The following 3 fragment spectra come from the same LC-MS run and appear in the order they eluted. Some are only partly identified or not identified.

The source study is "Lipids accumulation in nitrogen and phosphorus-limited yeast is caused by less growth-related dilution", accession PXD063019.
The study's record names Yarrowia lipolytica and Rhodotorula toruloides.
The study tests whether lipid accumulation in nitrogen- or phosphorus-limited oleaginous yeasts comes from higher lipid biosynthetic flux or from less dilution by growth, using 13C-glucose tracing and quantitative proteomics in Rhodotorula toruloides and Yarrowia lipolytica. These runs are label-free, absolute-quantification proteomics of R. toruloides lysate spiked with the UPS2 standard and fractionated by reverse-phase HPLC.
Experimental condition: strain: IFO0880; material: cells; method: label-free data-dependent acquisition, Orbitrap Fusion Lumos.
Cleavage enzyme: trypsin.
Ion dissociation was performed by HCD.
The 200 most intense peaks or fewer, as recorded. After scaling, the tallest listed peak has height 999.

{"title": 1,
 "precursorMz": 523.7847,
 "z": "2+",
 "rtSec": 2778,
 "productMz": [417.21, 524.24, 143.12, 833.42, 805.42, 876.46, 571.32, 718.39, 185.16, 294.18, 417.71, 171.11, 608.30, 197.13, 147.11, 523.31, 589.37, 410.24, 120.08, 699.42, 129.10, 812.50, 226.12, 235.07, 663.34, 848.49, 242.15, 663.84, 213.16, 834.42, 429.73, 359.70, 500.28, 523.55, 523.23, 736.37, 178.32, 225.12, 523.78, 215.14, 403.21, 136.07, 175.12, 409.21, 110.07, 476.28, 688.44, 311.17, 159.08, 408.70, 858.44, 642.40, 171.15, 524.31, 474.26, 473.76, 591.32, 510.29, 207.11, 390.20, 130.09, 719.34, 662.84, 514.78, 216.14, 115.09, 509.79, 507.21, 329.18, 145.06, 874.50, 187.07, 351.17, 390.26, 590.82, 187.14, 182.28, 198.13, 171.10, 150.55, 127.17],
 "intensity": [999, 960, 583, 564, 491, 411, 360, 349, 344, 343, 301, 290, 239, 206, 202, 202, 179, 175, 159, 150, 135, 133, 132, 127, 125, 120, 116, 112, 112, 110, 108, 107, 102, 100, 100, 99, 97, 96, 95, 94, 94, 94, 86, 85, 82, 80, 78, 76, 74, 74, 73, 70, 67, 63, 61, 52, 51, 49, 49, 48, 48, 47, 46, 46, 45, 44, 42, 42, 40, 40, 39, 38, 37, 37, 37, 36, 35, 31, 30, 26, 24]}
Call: unidentified

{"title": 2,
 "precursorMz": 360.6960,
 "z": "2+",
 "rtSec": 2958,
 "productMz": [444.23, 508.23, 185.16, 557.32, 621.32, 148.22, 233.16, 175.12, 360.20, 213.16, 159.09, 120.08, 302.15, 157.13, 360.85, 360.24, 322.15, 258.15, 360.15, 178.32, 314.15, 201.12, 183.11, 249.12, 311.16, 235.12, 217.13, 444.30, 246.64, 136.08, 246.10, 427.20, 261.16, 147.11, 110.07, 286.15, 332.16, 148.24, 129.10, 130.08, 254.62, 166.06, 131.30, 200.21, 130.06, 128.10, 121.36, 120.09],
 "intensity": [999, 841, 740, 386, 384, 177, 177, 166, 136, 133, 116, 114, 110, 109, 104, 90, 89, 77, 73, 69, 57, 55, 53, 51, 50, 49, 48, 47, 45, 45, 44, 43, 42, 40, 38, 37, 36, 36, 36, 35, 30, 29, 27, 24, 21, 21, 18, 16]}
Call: no peptide assigned

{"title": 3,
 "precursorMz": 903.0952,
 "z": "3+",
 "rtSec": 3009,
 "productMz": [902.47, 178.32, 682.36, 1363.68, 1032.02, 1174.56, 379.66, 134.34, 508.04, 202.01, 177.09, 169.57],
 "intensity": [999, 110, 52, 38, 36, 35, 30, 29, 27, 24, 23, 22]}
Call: SGSQGPMPGSGSWKPGAPAAVGAYSSSTK (60%)
Fragment ions: 682.36 is y_15(2+), 1032.02 is y_22(2+), 1174.56 is y_25(2+), 1363.68 is y_15